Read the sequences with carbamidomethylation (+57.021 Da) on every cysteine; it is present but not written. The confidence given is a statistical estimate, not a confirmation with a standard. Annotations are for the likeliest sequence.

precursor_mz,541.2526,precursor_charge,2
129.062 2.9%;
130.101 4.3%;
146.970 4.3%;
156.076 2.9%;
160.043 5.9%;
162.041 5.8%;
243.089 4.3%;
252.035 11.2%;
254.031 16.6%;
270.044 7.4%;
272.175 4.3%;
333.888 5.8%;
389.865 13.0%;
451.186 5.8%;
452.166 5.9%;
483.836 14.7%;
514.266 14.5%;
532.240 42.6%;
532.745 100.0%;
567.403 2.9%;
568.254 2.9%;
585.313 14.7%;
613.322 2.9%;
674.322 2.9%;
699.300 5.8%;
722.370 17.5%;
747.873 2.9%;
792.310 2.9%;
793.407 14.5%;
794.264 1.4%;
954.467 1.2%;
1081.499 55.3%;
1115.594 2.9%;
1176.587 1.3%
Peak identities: 272.175 y2 +PR, 514.266 y5 +GGQ, 585.313 y6 +A, 722.370 y7 +H, 793.407 y8 +A, 792.310 b8-H2O, 532.240 precursor-H2O++, 532.745 precursor-NH3++, 1081.499 precursor
Sequence: QCAHAGGQPR [99%]
Calculated monoisotopic mass: 1080.4883 Da; Precursor mass error: +2.2 ppm; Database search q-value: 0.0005; From protein: Mucin-5B (MUC5B, Q9HC84); Species: Homo sapiens

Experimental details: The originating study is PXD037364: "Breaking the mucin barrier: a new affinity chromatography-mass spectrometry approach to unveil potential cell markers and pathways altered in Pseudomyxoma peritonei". The study's record names Homo sapiens and Trypanosoma cruzi cruzi. The digestion used trypsin. Mass spectrometer used: TripleTOF 6600.